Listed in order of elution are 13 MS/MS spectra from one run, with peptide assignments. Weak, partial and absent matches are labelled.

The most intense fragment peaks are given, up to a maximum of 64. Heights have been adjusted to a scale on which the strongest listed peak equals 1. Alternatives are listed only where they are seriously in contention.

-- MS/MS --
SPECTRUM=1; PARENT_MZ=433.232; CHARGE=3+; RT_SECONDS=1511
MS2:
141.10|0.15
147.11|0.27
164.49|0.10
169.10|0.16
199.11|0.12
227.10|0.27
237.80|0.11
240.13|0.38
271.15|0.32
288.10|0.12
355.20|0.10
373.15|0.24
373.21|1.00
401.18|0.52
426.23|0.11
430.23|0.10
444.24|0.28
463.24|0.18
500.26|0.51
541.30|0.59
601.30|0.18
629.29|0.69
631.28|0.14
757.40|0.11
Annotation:
| m/z | ion |
|---|---|
| 147.11 | y(1) |
| 373.21 | y(3) |
| 444.24 | y(4) |
| 541.30 | y(5) |
| 271.15 | y(5) 2+ |
| 288.10 | b(3) |
| 401.18 | b(4) |
| 500.26 | b(5) |
| 629.29 | b(6) |
| 463.24 | b(9) 2+ |
| 355.20 | y(3)-H2O |
| 426.23 | y(4)-H2O |
| 601.30 | a(6) |
| 141.10 | int(PA-CO) |
| 169.10 | int(PA) |
| 199.11 | int(PE-CO) |
| 227.10 | int(PE) |
Suggested sequence: M(ox)S(-h2o)AIVEKPAPEK
Estimated confidence: moderate
Runners-up: M(ox)SAIVE(-h2o)KPAPEK (very weak)
The fragments leave the site open.
Neutral mass: 1296.674 Da

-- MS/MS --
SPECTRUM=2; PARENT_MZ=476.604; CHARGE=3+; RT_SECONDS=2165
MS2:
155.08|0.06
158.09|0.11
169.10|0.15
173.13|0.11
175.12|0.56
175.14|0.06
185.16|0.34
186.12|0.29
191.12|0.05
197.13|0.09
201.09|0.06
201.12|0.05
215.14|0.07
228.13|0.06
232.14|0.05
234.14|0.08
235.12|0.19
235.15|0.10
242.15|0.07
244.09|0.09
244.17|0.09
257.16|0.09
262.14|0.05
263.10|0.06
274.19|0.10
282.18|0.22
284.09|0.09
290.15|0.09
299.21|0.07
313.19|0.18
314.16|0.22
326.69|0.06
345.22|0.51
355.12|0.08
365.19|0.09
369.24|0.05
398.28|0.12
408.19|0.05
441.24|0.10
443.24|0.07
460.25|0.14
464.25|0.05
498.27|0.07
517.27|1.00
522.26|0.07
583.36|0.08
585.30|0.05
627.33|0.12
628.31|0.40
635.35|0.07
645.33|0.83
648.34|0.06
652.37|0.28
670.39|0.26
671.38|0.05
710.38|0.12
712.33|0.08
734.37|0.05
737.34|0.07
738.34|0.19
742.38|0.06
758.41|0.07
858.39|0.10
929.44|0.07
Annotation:
| m/z | ion |
|---|---|
| 175.12 | y(1) |
| 274.19 | y(2) |
| 345.22 | y(3) |
| 460.25 | y(4) |
| 517.27 | y(5) |
| 645.33 | y(6) |
| 758.41 | y(7) |
| 299.21 | b(2) |
| 398.28 | b(3) |
| 583.36 | b(5) |
| 670.39 | b(6) |
| 158.09 | y(1)-NH3 |
| 257.16 | y(2)-NH3 |
| 628.31 | y(6)-NH3 |
| 314.16 | y(6)-H2O 2+ |
| 282.18 | b(2)-NH3 |
| 652.37 | b(6)-H2O |
| 326.69 | b(6)-H2O 2+ |
| 173.13 | int(SI-CO) |
| 201.12 | int(SI) |
| 228.13 | int(VQ) |
| 244.09 | int(GDA) |
Suggested sequence: (cam)-IKVQGSIQGDAVR
Estimated confidence: very weak
Runners-up: IK(cam)VQGSIQGDAVR (very weak)
The fragments leave the site open.
Neutral mass: 1426.790 Da

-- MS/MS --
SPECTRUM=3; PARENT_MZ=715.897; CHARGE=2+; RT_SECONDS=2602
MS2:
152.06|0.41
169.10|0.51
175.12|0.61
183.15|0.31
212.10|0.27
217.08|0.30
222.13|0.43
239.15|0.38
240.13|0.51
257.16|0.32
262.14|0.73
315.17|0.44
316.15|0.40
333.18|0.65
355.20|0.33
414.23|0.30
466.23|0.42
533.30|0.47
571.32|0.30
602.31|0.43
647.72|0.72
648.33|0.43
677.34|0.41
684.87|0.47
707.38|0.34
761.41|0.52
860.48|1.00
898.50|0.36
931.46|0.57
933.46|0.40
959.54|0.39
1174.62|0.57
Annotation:
| m/z | ion |
|---|---|
| 262.14 | y(2) |
| 333.18 | y(3) |
| 533.30 | y(5) |
| 648.33 | y(6) |
| 761.41 | y(7) |
| 860.48 | y(8) |
| 959.54 | y(9) |
| 1174.62 | y(11) |
| 257.16 | b(2) |
| 571.32 | b(5) |
| 898.50 | b(8) |
| 315.17 | y(3)-H2O |
| 316.15 | y(3)-NH3 |
| 239.15 | b(2)-H2O |
| 240.13 | b(2)-NH3 |
| 707.38 | prec-NH3 2+ |
| 414.23 | int(SQVV) |
Suggested sequence: KQSQVVIDSIADK
Estimated confidence: very strong
Chemical formula: C61H107N17O22
Matched intensity: 55%
Neutral mass: 1429.779 Da

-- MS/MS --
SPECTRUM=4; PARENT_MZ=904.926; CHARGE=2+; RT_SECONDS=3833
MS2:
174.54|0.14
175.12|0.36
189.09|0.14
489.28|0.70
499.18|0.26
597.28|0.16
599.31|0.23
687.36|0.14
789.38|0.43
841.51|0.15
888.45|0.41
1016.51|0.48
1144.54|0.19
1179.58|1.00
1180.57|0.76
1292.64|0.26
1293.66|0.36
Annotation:
| m/z | ion |
|---|---|
| 175.12 | y(1) |
| 489.28 | y(5) |
| 789.38 | y(8) |
| 888.45 | y(9) |
| 1016.51 | y(10) |
| 1179.58 | y(11) |
| 1292.64 | y(12) |
| 499.18 | b(5)-H2O |
Suggested sequence: DGN(deam)TQIYQVNADGSGLR
Estimated confidence: moderate
Runners-up: DGNTQ(deam)IYQVNADGSGLR (very weak)
Neutral mass: 1807.837 Da

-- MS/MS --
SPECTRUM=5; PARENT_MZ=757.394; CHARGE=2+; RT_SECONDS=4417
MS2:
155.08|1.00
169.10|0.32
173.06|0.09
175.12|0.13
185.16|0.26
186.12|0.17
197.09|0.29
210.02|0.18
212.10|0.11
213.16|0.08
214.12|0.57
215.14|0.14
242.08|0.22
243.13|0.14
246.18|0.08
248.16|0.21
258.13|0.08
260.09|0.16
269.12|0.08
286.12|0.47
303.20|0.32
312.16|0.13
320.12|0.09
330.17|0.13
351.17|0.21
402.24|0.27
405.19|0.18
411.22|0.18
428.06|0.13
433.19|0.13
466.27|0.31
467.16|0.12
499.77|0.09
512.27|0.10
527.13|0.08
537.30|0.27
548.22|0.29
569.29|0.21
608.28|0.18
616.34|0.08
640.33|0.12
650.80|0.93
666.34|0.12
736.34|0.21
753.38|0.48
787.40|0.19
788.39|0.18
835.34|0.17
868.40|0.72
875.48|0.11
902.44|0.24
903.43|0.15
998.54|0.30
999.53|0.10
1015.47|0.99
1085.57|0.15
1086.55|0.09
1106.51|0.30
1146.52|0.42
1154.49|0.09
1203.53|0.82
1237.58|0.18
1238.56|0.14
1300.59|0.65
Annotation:
| m/z | ion |
|---|---|
| 175.12 | y(1) |
| 402.24 | y(4) |
| 616.34 | y(6) |
| 788.39 | y(8) |
| 998.54 | y(10) |
| 499.77 | y(10) 2+ |
| 1085.57 | y(11) |
| 243.13 | b(2) |
| 330.17 | b(3) |
| 312.16 | b(3)-H2O |
| 411.22 | b(4)-H2O |
| 215.14 | a(2) |
Suggested sequence: IESVSPLGDVN(deam)AGVR
Estimated confidence: strong
Chemical formula: C64H108N18O24
Matched intensity: 12%
Neutral mass: 1512.773 Da

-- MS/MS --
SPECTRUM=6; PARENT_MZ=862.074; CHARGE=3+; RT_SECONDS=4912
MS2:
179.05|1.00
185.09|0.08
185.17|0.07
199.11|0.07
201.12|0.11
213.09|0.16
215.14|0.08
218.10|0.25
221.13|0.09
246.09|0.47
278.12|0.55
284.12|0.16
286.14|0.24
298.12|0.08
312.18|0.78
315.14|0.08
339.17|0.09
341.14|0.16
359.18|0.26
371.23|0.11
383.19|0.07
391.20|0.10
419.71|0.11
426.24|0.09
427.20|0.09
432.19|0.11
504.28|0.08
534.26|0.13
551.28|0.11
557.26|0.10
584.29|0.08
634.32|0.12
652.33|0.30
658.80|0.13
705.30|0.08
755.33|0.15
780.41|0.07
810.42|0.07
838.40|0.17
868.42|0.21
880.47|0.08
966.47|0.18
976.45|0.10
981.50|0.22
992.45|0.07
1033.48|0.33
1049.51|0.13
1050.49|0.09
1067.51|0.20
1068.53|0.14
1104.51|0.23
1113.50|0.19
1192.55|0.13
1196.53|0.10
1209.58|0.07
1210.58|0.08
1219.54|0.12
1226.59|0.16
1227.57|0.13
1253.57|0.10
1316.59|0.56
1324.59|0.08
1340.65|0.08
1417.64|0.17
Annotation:
| m/z | ion |
|---|---|
| 312.18 | y(2) |
| 427.20 | y(3) |
| 705.30 | y(5) |
| 432.19 | y(7) 2+ |
| 976.45 | y(8) |
| 1033.48 | y(9) |
| 1104.51 | y(10) |
| 1219.54 | y(11) |
| 1316.59 | y(12) |
| 658.80 | y(12) 2+ |
| 1417.64 | y(13) |
| 201.12 | b(2) |
| 992.45 | y(18)-NH3 2+ |
| 1196.53 | b(23)-NH3 2+ |
| 284.12 | int(PDA) |
| 286.14 | int(PTS) |
| 341.14 | int(PDAG) |
| 359.18 | int(ATW) |
| 383.19 | int(PPTS) |
| 551.28 | int(PPTSPA) |
| 584.29 | int(PATWQ) |
Suggested sequence: VTPPTSPATWQTPDAGIGTYDDHR as its M+1 isotope
Estimated confidence: moderate
Runners-up: VTPPTSPATWQ(deam)TPDAGIGTYDDHR (very weak)
A deamidated peptide is hard to tell from a heavier isotope of the unmodified one.
Neutral mass: 2583.200 Da (M+1 peak)

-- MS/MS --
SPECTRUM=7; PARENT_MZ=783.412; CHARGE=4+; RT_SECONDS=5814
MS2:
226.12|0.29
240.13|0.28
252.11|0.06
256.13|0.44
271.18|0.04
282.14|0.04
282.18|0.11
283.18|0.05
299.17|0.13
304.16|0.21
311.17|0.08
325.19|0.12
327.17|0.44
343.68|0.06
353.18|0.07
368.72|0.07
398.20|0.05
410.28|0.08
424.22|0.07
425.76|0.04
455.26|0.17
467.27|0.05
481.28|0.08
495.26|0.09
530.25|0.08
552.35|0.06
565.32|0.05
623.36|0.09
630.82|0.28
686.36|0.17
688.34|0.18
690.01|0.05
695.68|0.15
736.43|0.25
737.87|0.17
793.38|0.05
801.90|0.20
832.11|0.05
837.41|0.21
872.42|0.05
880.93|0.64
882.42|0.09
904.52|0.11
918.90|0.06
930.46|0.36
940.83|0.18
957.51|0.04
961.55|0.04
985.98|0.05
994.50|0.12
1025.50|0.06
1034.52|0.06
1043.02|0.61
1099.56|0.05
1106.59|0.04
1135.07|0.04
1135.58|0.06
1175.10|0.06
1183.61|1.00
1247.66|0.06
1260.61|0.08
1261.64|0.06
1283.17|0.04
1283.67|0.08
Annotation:
| m/z | ion |
|---|---|
| 304.16 | y(2) |
| 530.25 | y(4) |
| 686.36 | y(5) |
| 343.68 | y(5) 2+ |
| 1260.61 | y(11) |
| 630.82 | y(11) 2+ |
| 688.34 | y(12) 2+ |
| 737.87 | y(13) 2+ |
| 801.90 | y(14) 2+ |
| 837.41 | y(15) 2+ |
| 880.93 | y(16) 2+ |
| 930.46 | y(17) 2+ |
| 994.50 | y(18) 2+ |
| 1043.02 | y(19) 2+ |
| 695.68 | y(19) 3+ |
| 1099.56 | y(20) 2+ |
| 1135.07 | y(21) 2+ |
| 1183.61 | y(22) 2+ |
| 1247.66 | y(23) 2+ |
| 832.11 | y(23) 3+ |
| 1283.17 | y(24) 2+ |
| 940.83 | y(27) 3+ |
| 240.13 | b(3) |
| 311.17 | b(4) |
| 424.22 | b(5) |
| 495.26 | b(6) |
| 467.27 | b(11) 2+ |
| 1025.50 | y(9)-NH3 |
| 793.38 | y(14)-NH3 2+ |
| 872.42 | y(16)-NH3 2+ |
| 985.98 | y(18)-NH3 2+ |
| 1034.52 | y(19)-NH3 2+ |
| 1175.10 | y(22)-NH3 2+ |
| 283.18 | a(4) |
| 226.12 | int(PQ) |
| 256.13 | int(AP(ox)A) |
| 271.18 | int(AAK) |
| 282.14 | int(PAP(ox)) |
| 282.18 | int(PAL) |
| 299.17 | int(AQV) |
| 325.19 | int(PQV) |
| 327.17 | int(AP(ox)AA) |
| 353.18 | int(APAP(ox)) |
| 410.28 | int(KPAL) |
| 455.26 | int(P(ox)AAAK) |
| 1135.58 | y(21) 2+ isotope |
| 1283.67 | y(24) 2+ isotope |
Suggested sequence: AAPAP(ox)AAAKPALPQVSAQVDFAALGDRPEER
Estimated confidence: weak
Runners-up: AAP(ox)APAAAKPALPQVSAQVDFAALGDRPEER (very weak)
The fragments leave the site open.
Neutral mass: 3129.619 Da

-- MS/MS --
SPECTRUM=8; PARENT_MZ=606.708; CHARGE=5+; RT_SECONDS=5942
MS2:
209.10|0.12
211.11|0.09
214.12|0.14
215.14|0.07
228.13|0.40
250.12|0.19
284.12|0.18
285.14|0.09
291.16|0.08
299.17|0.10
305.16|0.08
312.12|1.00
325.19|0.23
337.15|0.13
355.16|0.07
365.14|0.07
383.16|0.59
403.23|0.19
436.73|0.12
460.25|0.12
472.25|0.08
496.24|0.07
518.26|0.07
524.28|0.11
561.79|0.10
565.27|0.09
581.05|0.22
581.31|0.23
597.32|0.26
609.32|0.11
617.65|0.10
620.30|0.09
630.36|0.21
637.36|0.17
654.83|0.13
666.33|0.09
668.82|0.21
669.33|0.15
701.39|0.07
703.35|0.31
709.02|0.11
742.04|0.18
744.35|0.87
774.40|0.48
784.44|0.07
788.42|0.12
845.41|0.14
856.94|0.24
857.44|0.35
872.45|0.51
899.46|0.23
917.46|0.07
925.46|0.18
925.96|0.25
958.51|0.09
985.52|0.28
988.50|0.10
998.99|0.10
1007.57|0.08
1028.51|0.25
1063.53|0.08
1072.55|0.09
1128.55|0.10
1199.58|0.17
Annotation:
| m/z | ion |
|---|---|
| 403.23 | y(3) |
| 518.26 | y(4) |
| 744.35 | y(6) |
| 872.45 | y(7) |
| 436.73 | y(7) 2+ |
| 985.52 | y(8) |
| 561.79 | y(9) 2+ |
| 597.32 | y(10) 2+ |
| 654.83 | y(11) 2+ |
| 856.94 | y(15) 2+ |
| 925.46 | y(16) 2+ |
| 998.99 | y(17) 2+ |
| 666.33 | y(17) 3+ |
| 709.02 | y(18) 3+ |
| 742.04 | y(19) 3+ |
| 774.40 | y(20) 3+ |
| 312.12 | b(3) |
| 383.16 | b(4) |
| 496.24 | b(5) |
| 365.14 | b(4)-H2O |
| 284.12 | a(3) |
| 355.16 | a(4) |
| 209.10 | int(AH) |
| 214.12 | int(NV) |
| 228.13 | int(LN) |
| 285.14 | int(FH) |
| 299.17 | int(ALN) |
| 325.19 | int(PVQ) |
| 472.25 | int(PVQF) |
| 609.32 | int(PVQFH) |
| 857.44 | y(15) 2+ isotope |
| 925.96 | y(16) 2+ isotope |
Suggested sequence: (pyro)-EAEALNVPVQFHYGALDAHIKPEDVER
Estimated confidence: moderate
Neutral mass: 3028.504 Da

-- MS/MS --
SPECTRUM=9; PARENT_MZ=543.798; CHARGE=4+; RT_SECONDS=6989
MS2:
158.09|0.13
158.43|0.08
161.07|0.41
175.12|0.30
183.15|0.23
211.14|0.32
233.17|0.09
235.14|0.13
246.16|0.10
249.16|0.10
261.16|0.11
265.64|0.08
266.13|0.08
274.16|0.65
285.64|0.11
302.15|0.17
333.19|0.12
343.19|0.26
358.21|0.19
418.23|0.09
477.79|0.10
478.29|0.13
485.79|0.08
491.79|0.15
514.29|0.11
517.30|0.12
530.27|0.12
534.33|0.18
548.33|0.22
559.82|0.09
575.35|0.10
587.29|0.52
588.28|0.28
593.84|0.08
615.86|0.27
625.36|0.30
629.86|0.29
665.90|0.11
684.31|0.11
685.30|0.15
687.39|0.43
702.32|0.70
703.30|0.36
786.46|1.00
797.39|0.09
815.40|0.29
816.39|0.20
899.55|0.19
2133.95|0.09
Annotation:
| m/z | ion |
|---|---|
| 175.12 | y(1) |
| 246.16 | y(2) |
| 333.19 | y(3) |
| 530.27 | y(5) |
| 265.64 | y(5) 2+ |
| 587.29 | y(6) |
| 702.32 | y(7) |
| 815.40 | y(8) |
| 343.19 | b(2) |
| 625.36 | b(5) |
| 491.79 | b(8) 2+ |
| 548.33 | b(9) 2+ |
| 629.86 | b(10) 2+ |
| 158.09 | y(1)-NH3 |
| 285.64 | y(6)-NH3 2+ |
| 684.31 | y(7)-H2O |
| 797.39 | y(8)-H2O |
| 358.21 | int(PLF) |
Suggested sequence: RWPGKPLFLYVLDGNT(-h2o)SAR
Estimated confidence: strong
Chemical formula: C102H154N28O25
Matched intensity: 39%
Neutral mass: 2171.163 Da

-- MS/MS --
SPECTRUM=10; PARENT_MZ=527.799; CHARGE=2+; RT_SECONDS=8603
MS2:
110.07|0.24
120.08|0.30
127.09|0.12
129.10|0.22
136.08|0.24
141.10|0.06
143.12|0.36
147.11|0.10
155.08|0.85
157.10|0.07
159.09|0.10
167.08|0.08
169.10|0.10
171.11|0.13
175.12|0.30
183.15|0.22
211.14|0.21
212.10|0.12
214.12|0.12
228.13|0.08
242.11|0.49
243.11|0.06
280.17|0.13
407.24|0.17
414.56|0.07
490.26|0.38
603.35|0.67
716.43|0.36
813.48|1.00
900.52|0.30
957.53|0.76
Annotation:
| m/z | ion |
|---|---|
| 175.12 | y(1) |
| 490.26 | y(4) |
| 603.35 | y(5) |
| 716.43 | y(6) |
| 813.48 | y(7) |
| 407.24 | y(7) 2+ |
| 900.52 | y(8) |
| 957.53 | y(9) |
| 155.08 | b(2) |
| 242.11 | b(3) |
| 127.09 | a(2) |
| 214.12 | a(3) |
| 183.15 | int(PL-CO) |
| 211.14 | int(PL) |
Suggested sequence: PGSPLLSVER
Estimated confidence: very strong
Chemical formula: C46H79N13O15
Matched intensity: 71%
Neutral mass: 1053.583 Da

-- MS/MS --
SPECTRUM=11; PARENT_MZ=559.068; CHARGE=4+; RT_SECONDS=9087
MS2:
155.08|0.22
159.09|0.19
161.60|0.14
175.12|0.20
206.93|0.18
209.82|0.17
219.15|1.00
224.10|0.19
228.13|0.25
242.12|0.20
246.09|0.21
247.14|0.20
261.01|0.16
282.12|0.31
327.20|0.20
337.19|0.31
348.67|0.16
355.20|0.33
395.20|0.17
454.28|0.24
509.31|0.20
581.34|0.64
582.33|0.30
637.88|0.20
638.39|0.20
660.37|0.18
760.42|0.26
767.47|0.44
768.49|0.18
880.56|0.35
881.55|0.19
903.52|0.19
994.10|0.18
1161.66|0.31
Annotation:
| m/z | ion |
|---|---|
| 454.28 | y(4) |
| 767.47 | y(7) |
| 880.56 | y(8) |
| 509.31 | y(9) 2+ |
| 1161.66 | y(11) |
| 581.34 | y(11) 2+ |
| 637.88 | y(12) 2+ |
| 760.42 | y(14) 2+ |
| 247.14 | b(2) |
| 219.15 | a(2) |
| 155.08 | int(PG) |
| 224.10 | int(PGS-H2O) |
| 228.13 | int(IN) |
| 242.12 | int(PGS) |
| 246.09 | int(NM) |
| 282.12 | int(SGH) |
| 355.20 | int(PGSI) |
| 395.20 | int(ISGH) |
Suggested sequence: FVPGSIINMISGHLSIIHGLK
Estimated confidence: strong
Chemical formula: C103H169N27O26S
Matched intensity: 65%
Neutral mass: 2232.243 Da

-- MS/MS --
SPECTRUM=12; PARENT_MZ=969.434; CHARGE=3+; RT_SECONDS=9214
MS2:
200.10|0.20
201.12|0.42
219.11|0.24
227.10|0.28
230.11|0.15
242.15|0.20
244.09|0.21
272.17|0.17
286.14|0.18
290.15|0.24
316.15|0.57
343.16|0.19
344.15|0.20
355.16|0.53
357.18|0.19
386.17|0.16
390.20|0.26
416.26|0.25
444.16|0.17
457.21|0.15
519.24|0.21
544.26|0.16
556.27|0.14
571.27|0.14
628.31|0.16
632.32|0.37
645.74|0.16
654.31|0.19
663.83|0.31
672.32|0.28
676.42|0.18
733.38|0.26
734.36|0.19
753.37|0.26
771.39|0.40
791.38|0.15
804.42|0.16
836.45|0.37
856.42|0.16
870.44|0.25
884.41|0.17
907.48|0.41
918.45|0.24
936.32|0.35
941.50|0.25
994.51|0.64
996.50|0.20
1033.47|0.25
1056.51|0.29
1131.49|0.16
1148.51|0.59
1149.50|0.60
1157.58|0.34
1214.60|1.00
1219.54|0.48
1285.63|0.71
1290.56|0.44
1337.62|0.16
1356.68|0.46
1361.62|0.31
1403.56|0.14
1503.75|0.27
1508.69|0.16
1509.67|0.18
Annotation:
| m/z | ion |
|---|---|
| 416.26 | y(4) |
| 676.42 | y(6) |
| 836.45 | y(7) |
| 907.48 | y(8) |
| 994.51 | y(9) |
| 1157.58 | y(10) |
| 1214.60 | y(11) |
| 1285.63 | y(12) |
| 1356.68 | y(13) |
| 1503.75 | y(14) |
| 936.32 | b(10) |
| 1403.56 | b(14) |
| 444.16 | b(5)-H2O |
| 200.10 | int(AAG) |
| 242.15 | int(LGA) |
| 290.15 | int(FAA) |
| 355.16 | int(PEQ) |
Suggested sequence: EMGGSGN(deam)GMNPEQLFAAGYSAC(cam)FLGAIR
Estimated confidence: weak
Runners-up: EMGGSGNGMN(deam)PEQLFAAGYSAC(cam)FLGAIR (very weak)
The fragments leave the site open.
Neutral mass: 2905.280 Da

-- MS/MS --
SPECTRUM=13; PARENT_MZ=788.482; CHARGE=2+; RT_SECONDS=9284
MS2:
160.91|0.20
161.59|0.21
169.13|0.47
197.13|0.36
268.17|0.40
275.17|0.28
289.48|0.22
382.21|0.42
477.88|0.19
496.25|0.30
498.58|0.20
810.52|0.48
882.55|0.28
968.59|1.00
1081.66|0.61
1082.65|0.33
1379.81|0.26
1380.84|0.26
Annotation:
| m/z | ion |
|---|---|
| 810.52 | y(7) |
| 968.59 | y(9) |
| 1081.66 | y(10) |
| 1379.81 | y(13) |
| 197.13 | b(2) |
| 268.17 | b(3) |
| 382.21 | b(4) |
| 169.13 | a(2) |
Suggested sequence: PVANLLSAPQVLVVR
Estimated confidence: strong
Chemical formula: C72H126N20O19
Matched intensity: 62%
Neutral mass: 1574.949 Da

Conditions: Sample species: Cupriavidus metallidurans CH34. Cupriavidus metallidurans CH34 and its plasmid-free derivative AE104 were challenged with a toxic metal mix or starved of metals with EDTA and compared with untreated controls. Label-free bottom-up proteomics measured the proteome changes after 3 hours (1.5 cell duplications), in soluble and membrane fractions. The sample: medium: Tris-buffered mineral salt medium with sodium gluconate. Enzymatic digestion was performed using trypsin. The instrument in this experiment was Orbitrap Exploris 480; ions were fragmented by HCD.